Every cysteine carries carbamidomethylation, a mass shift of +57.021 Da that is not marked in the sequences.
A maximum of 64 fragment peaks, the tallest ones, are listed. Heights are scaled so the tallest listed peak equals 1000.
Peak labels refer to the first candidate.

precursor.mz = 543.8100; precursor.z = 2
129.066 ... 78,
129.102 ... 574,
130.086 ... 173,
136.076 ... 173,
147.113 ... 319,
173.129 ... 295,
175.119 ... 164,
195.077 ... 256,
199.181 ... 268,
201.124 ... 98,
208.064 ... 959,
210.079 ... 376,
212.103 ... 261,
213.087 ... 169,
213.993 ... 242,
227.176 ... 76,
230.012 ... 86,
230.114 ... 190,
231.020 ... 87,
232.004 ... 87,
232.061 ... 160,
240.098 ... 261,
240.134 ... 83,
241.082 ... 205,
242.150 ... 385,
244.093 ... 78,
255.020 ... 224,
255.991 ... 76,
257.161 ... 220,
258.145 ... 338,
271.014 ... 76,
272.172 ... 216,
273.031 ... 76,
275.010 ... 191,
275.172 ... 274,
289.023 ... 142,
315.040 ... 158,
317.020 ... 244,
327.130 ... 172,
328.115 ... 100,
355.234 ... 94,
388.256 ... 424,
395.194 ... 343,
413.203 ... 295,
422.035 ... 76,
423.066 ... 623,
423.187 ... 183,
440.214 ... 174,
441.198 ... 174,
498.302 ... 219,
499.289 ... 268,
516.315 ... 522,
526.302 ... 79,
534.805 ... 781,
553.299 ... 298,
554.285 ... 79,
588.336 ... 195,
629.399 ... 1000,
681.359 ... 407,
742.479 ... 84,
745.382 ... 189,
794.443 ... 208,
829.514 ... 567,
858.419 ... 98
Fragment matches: 147.113: y(1) +K | 275.172: y(2) +Q | 388.256: y(3) +L | 516.315: y(4) +Q | 629.399: y(5) +I | 742.479: y(6) +I | 829.514: y(7) +S | 129.102: y(1)-H2O | 130.086: y(1)-NH3 | 257.161: y(2)-H2O | 258.145: y(2)-NH3 | 498.302: y(4)-H2O | 499.289: y(4)-NH3 | 240.098: b(2)-H2O | 241.082: b(2)-NH3 | 327.130: b(3)-H2O | 328.115: b(3)-NH3 | 440.214: b(4)-H2O | 441.198: b(4)-NH3 | 553.299: b(5)-H2O | 554.285: b(5)-NH3 | 681.359: b(6)-H2O | 794.443: b(7)-H2O | 230.114: a(2) | 534.805: p-H2O++ | 173.129: int. SI-CO | 199.181: int. II-CO | 201.124: int. SI | 227.176: int. II | 242.150: int. IQ | 355.234: int. IIQ
Matches:
  QESIIQLQK [very high]
Error: -2.4 ppm | Organism: Homo sapiens | Precursor neutral mass: 1085.605 Da | Order not fixed by the main ion series: Q1-E2

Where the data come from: Organism(s): Homo sapiens. The technique used to fragment the peptides was HCD.